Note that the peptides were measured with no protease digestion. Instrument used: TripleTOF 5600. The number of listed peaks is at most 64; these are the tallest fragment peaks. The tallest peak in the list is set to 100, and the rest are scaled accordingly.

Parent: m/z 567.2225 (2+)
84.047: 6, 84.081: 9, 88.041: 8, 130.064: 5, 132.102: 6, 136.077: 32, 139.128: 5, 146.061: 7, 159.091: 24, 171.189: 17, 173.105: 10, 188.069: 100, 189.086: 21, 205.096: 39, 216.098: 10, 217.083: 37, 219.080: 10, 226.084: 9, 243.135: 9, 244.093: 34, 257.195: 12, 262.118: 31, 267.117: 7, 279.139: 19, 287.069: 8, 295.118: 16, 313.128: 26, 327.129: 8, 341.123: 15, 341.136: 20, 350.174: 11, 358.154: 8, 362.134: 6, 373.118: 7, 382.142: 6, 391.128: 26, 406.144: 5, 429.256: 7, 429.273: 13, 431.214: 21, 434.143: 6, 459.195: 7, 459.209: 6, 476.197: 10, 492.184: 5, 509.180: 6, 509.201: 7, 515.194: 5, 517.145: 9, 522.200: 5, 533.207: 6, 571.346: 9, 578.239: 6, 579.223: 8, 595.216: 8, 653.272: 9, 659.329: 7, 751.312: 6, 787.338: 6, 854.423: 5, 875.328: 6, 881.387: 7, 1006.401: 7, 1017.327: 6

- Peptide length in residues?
  Peptide length = 9 residues.

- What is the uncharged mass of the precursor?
  By the relation M = (m/z − 1.00728) × 2, M is 1132.430 Da.

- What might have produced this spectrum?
  1) NEM[+15.9949]FGYNGW, 0.99

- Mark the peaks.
  imm Y (136.077), imm W (159.091), y1 (205.096), a2 (216.098), b2-H2O (226.084), b2 (244.093), y2 (262.118), b3-CH4SO (327.129), b3-H2O (373.118), b3 (391.128), int(M[+15.9949]FGY) (515.194), y4-NH3 (522.200), y5-NH3 (579.223), b5 (595.216)

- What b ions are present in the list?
  b2, b3 and b5.

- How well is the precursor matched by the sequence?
  Expected m/z 567.2215; deviation +1.8 ppm.